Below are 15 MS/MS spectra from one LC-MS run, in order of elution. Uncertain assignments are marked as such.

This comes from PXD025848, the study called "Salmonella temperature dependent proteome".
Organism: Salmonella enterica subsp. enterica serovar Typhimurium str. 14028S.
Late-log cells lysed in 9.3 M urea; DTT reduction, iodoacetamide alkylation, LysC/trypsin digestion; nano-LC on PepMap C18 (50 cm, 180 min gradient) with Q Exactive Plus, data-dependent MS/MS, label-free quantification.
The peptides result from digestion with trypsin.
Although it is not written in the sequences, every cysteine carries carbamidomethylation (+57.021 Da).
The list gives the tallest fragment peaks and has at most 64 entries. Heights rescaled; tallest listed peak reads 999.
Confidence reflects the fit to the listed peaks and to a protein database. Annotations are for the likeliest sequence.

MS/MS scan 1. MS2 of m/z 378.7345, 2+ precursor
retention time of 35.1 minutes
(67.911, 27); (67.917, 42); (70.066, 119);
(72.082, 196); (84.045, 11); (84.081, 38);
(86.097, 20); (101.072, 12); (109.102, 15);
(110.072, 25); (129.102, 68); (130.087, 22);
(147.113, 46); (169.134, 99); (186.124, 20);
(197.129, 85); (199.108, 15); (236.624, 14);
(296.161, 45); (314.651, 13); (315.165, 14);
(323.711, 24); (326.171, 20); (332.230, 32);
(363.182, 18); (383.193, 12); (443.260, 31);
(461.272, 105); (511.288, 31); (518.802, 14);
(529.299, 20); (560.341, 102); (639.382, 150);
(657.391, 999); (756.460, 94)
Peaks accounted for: nothing assigned
Interpretation: unassigned

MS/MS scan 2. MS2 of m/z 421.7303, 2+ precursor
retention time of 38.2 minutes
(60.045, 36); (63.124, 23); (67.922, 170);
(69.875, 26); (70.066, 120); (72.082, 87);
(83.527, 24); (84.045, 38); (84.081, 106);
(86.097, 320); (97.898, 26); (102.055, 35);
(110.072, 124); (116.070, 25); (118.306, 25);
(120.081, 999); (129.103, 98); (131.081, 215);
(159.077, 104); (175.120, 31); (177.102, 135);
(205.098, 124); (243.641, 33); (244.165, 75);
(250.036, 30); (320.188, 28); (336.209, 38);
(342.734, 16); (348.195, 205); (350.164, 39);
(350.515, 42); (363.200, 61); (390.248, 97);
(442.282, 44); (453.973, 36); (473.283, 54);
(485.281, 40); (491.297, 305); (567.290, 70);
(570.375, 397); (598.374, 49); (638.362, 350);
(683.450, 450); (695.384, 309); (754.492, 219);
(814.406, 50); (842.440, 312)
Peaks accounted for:
ion	m/z
y3	390.248
y4	491.297
y5	638.362
y6	695.384
y6++	348.195
b2	205.098
y1-H2O	129.103
y4-H2O	473.283
a2	177.102
imm(S)	60.045
imm(K-NH3)	84.081
imm(F)	120.081
Interpretation: FGFTSRK
P(correct): 0.65

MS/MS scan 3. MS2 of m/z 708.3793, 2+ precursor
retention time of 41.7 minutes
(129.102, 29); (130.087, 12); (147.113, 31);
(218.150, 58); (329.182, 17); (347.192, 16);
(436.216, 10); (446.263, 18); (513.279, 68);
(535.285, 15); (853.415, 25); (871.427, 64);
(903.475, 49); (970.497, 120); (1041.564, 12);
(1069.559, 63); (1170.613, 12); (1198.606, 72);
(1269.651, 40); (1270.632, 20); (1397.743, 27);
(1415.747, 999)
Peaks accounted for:
ion	m/z
y1	147.113
y3	347.192
b9	1069.559
b9++	535.285
b11	1269.651
y1-H2O	129.102
y1-NH3	130.087
y3-H2O	329.182
y11-NH3	1270.632
a9	1041.564
prec	1415.747
Interpretation: KLEDEANRLAEK
P(correct): 0.45
Runners-up: KLEDEANRLEAK (confidence 0.05)

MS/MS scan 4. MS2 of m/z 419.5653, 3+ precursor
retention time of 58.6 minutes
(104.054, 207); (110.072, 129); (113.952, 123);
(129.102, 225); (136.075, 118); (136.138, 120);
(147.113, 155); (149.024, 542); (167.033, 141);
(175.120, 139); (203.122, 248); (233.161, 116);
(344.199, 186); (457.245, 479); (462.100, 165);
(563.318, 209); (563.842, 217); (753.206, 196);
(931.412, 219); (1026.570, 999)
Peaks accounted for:
ion	m/z
y1	175.120
y7++	457.245
y8	1026.570
y9++	563.318
b3	344.199
a2	203.122
imm(M)	104.054
Interpretation: MVIPEVRQER
P(correct): 0.80

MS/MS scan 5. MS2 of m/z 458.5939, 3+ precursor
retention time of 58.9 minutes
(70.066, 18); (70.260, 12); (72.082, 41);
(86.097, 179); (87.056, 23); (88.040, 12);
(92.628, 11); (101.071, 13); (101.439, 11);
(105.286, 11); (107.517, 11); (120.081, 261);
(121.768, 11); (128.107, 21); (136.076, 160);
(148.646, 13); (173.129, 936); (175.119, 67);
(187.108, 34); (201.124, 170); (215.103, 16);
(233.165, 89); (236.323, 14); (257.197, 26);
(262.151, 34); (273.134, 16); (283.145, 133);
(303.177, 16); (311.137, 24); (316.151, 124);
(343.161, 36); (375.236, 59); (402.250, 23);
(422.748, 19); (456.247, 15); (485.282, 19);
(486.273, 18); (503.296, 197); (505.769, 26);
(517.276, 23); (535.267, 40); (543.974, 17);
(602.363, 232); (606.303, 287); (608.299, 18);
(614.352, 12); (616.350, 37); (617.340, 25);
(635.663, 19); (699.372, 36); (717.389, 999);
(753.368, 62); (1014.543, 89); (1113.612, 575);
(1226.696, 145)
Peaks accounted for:
ion	m/z
y1	175.119
y2	303.177
y3	402.250
y9	1014.543
y10	1113.612
y11	1226.696
a2	233.165
imm(V)	72.082
imm(L/I)	86.097
imm(D)	88.040
imm(Q)	101.071
imm(F)	120.081
Interpretation: FLVGRDGQVVQR
P(correct): 0.50
Another precursor seems to contribute: SIDVQISR (2+), giving b2 201.124, y2 262.151, b3 316.151, y3 375.236, y4 503.296, y5 602.363, y6 717.389

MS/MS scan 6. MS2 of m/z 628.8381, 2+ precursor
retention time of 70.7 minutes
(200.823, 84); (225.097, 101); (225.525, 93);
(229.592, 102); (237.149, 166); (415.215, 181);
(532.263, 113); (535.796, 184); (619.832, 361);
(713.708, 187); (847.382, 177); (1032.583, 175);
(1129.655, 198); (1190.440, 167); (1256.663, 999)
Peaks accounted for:
ion	m/z
y10	1032.583
b2	225.097
prec-H2O++	619.832
prec	1256.663
Interpretation: HSAVELGSMVVK
P(correct): 0.60

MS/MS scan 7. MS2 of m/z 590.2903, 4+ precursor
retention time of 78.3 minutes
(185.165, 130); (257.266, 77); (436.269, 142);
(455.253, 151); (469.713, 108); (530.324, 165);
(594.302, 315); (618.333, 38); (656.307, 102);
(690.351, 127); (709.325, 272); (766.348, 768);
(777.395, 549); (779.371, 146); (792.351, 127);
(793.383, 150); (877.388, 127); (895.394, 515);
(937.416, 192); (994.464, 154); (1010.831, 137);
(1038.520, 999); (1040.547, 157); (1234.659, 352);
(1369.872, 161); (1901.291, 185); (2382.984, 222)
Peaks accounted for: nothing assigned
Interpretation: no reliable match

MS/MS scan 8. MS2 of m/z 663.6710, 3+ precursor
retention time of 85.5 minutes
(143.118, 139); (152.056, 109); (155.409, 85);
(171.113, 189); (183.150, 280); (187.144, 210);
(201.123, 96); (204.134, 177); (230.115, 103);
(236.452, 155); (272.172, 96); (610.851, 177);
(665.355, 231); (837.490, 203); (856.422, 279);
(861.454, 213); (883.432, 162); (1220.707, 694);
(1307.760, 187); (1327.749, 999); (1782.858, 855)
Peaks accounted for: nothing assigned
Interpretation: not identified

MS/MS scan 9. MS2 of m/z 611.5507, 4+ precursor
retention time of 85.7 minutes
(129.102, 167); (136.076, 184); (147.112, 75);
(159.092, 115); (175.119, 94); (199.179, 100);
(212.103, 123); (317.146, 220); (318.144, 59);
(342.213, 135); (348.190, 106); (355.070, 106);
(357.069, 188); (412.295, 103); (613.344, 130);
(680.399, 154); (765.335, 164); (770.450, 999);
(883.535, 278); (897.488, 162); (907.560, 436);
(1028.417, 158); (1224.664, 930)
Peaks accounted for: nothing assigned
Interpretation: no peptide assigned

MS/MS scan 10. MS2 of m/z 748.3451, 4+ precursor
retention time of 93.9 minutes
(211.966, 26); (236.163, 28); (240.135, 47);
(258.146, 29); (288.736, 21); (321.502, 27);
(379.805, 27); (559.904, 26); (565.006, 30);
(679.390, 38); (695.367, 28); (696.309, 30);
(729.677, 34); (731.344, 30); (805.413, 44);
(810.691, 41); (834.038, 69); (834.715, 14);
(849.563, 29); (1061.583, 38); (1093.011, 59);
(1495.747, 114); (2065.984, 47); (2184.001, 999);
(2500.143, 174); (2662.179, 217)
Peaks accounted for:
ion	m/z
y19	2184.001
y23	2662.179
b3	258.146
b3-H2O	240.135
Interpretation: GSLAYAEDPCGAEQGFSGREVMAEFRR
P(correct): 0.60

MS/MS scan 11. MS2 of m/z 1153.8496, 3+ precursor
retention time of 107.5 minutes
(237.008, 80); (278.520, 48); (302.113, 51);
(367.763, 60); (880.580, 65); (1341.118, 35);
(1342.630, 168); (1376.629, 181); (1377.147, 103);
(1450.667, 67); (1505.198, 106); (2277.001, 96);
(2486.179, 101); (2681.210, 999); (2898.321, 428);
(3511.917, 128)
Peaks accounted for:
ion	m/z
y23	2681.210
y23++	1341.118
y24++	1376.629
b2	302.113
y26-H2O++	1505.198
Interpretation: WDMQFAPSICQQCSIGCNISPGERYGELR
P(correct): 0.60

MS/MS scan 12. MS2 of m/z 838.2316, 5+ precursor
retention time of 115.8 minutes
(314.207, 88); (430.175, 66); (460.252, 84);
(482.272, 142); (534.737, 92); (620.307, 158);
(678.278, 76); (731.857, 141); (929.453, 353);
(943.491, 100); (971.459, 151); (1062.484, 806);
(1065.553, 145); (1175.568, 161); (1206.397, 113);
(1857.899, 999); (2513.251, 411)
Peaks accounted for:
ion	m/z
y18	1857.899
y18++	929.453
b4	460.252
b20++	1065.553
y19-NH3++	971.459
b18-NH3++	943.491
Interpretation: LFAQGATLDLTHPHVMGILNVTPDSFSDGGAHNTLIEAVK
P(correct): 0.60

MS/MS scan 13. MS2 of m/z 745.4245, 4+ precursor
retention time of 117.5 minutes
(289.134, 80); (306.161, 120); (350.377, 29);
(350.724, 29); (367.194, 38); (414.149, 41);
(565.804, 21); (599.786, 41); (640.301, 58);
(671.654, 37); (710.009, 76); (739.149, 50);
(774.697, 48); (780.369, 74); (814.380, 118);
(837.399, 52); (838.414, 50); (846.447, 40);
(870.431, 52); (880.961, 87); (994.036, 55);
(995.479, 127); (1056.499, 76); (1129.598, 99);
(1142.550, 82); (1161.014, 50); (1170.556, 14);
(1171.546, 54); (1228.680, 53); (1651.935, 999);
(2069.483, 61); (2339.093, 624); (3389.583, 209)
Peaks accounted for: nothing assigned
Interpretation: not identified

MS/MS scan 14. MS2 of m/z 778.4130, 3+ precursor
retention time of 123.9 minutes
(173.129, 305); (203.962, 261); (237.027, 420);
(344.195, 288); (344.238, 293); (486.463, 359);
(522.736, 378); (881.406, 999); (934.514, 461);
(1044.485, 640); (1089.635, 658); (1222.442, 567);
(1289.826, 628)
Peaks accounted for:
ion	m/z
y9	1089.635
b8	881.406
b9	1044.485
b9++	522.736
Interpretation: (pyro)-QADERVAQYLSFLKQNQIAK
P(correct): 0.60

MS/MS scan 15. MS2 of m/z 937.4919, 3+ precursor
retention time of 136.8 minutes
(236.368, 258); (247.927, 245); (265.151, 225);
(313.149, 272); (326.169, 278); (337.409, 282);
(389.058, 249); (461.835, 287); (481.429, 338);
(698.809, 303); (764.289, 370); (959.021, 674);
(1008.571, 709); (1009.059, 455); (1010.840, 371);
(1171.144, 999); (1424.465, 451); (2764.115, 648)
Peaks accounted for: nothing assigned
Interpretation: unassigned